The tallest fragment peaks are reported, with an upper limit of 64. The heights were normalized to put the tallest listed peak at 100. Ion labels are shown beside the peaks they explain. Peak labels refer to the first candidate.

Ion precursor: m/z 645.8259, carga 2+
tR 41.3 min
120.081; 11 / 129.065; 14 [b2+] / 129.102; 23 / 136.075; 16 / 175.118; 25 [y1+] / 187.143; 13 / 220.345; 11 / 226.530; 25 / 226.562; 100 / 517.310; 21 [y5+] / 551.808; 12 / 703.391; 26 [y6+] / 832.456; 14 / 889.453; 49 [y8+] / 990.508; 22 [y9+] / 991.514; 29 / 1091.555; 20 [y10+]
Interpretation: AGATTGEWAGTLR
Match confidence: 0.99
Elemental formula: C55H87N17O19; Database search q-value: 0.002; Neutral mass: 1289.637 Da

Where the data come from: The sample: material: tomb wall material. Cleaved with trypsin. MS2 spectra: HCD, acquired on Orbitrap Exploris 480.